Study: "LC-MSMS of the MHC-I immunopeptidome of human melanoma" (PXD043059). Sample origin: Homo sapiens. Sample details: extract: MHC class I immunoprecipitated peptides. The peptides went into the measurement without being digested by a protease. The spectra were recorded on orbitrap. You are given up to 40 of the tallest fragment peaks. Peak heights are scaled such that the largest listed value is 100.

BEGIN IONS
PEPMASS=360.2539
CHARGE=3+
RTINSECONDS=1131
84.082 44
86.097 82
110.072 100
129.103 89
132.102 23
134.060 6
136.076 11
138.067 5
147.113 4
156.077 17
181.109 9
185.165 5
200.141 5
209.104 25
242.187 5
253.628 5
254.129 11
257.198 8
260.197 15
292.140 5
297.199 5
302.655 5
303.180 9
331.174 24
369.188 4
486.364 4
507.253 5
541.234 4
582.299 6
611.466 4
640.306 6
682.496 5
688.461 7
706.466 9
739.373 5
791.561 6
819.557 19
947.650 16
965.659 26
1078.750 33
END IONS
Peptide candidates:
  HAKKKLIKL: 99%
Formula: C51H95N15O10
Precursor mass error: +1.1 ppm
Explained intensity: 61%
Bonds covered: 5 of 8
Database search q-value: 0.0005
Species: Homo sapiens
Neutral mass: 1077.740 Da
Annotated peaks: {"immonium H": 110.072, "immonium L/I": 86.097, "immonium K-NH3": 84.082, "parent": 1078.750, "b2": 209.104, "y1": 132.102, "b7": 819.557, "b8": 947.650, "y2": 260.197, "a2": 181.109, "b6": 706.466, "int. KK": 257.198, "b6-H2O": 688.461, "a7": 791.561, "b5^2": 297.199, "y2-H2O": 242.187, "int. AK": 200.141, "y4": 486.364}